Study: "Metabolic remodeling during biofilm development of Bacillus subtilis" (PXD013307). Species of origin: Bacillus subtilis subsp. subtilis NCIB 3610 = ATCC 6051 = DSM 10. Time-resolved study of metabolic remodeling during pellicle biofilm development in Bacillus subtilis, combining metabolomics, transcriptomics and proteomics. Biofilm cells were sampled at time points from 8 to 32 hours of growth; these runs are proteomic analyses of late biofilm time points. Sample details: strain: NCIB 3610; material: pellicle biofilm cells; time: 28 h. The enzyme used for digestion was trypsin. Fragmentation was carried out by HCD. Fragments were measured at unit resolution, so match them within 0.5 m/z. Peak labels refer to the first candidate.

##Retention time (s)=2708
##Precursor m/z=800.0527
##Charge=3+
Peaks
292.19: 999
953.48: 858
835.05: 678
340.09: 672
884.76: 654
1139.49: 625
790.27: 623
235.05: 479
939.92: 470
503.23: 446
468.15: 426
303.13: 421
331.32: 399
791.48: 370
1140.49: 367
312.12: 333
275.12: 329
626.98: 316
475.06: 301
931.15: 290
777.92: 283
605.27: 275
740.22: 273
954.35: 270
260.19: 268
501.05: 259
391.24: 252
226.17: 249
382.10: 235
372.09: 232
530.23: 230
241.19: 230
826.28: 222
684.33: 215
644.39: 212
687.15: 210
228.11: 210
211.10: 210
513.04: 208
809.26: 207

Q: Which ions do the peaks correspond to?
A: b2 = 241.19 | y2 = 260.19 | y5++ = 303.13 | a3 = 312.12 | y3 = 331.32 | b3 = 340.09 | y4 = 468.15 | b4 = 503.23 | y5 = 605.27 | y10++ = 626.98 | y17+++ = 687.15 | y13++ = 777.92 | y7 = 790.27 | b7-H2O = 826.28 | y14++ = 835.05 | y15++ = 884.76 | y8 = 953.48 | y8 M+1 = 954.35 | y9 = 1139.49 | y9 M+1 = 1140.49

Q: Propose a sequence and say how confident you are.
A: (-17.03)-QEVYQVNGMNLWYGQHHALK
Estimated confidence: confident, 99%
Not ruled out: n/a

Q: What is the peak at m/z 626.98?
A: m/z 626.98 is assigned as y10++, that is, the last 10 residues (LWYGQHHALK), charge 2+.

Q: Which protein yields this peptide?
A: Phosphate import ATP-binding protein PstB 1 (pstB1, P46342), residues 11 to 30.